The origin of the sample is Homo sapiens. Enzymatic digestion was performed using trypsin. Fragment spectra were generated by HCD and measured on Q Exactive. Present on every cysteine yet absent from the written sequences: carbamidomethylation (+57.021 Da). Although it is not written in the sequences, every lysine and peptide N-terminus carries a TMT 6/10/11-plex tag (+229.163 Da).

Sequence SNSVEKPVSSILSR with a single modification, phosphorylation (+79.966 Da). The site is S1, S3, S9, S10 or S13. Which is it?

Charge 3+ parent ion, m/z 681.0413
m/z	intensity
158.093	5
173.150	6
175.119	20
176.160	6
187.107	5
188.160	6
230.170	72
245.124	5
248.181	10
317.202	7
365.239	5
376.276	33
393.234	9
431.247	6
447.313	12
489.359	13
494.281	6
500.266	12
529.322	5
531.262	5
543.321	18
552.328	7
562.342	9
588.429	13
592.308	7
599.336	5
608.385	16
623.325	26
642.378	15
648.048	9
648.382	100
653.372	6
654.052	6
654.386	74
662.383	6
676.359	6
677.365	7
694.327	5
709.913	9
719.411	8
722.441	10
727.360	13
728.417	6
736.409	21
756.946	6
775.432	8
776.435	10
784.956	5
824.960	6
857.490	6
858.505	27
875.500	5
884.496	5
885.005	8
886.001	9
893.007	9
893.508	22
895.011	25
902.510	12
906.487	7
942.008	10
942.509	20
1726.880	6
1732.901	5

S3 bears the modification, and the peptide is SNS[+79.9663]VEKPVSSILSR. The fragment evidence, b1 at 317.202 and b2 at 431.247, agrees with S3 but not with S1. Fits S3, not S9: y9^2+ at 608.385, y11^2+ at 722.441 and y8 at 858.505. The signal assigned to y9^2+ at 608.385, y11^2+ at 722.441 and y8 at 858.505 is compatible with S3 and not with S10.

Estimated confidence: 99%
Fragment annotation: [(158.093, "y1-NH3"), (175.119, "y1"), (230.170, "whole tag"), (245.124, "y2-NH3"), (317.202, "b1"), (431.247, "b2"), (500.266, "b3-H3PO4"), (543.321, "b6-H3PO4^2+"), (592.308, "b6^2+"), (599.336, "b4-H3PO4"), (608.385, "y9^2+"), (648.382, "precursor-H3PO4^3+"), (662.383, "y6"), (722.441, "y11^2+"), (728.417, "b10-H3PO4^2+"), (756.946, "y12-H3PO4^2+"), (784.956, "b11-H3PO4^2+"), (858.505, "y8")]